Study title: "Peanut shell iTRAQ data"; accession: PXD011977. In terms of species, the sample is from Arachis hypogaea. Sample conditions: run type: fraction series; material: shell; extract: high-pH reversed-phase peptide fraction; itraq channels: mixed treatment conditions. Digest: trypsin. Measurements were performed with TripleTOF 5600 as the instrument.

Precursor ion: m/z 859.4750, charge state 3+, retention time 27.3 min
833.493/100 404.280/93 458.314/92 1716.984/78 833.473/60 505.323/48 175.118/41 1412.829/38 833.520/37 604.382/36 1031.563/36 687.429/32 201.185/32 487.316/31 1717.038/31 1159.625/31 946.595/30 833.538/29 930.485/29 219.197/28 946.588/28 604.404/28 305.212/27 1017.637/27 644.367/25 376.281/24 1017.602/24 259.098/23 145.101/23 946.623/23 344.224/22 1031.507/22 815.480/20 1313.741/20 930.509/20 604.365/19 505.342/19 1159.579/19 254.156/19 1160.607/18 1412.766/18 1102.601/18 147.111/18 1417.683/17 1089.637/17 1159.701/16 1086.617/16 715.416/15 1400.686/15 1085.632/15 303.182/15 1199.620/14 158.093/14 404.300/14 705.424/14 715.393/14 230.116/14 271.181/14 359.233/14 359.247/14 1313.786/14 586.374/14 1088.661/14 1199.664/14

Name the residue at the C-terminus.
The residue is arginine (R).

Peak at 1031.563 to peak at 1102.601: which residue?
Gap of 71.038 observed, consistent with residue mass 71.037 for alanine (A).

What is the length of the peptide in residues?
A total of 24 residues.

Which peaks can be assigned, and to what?
  175.12 y1
  359.25 y3
  458.31 y4
  644.37 y6
  715.42 y7
  930.51 y9
  1031.56 y10
  1102.60 y11
  1159.63 y12
  1417.68 y15
  404.28 b1
  505.32 b2
  604.40 b3
  833.49 b5
  946.59 b6
  1017.64 b7
  1088.66 b8
  1159.70 b9
  158.09 y1-17
  271.18 y2-17
  1400.69 y15-17
  487.32 b2-18
  687.43 b4-18
  815.48 b5-18
  1313.74 b11-17
  376.28 a1
  230.12 int. TQ
  305.21 tag ion

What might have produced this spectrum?
- [iTRAQ8plex]-VTVTQLAAAGNSGATTNAADVALR (99%)

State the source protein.
RRM domain-containing protein (Ahy_A03g014797, A0A445DYM4), residues 147 to 170 (shared; other genes: 1).

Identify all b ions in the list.
b1, b2, b3, b5, b6, b7, b8 and b9.

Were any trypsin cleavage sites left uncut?
There are none.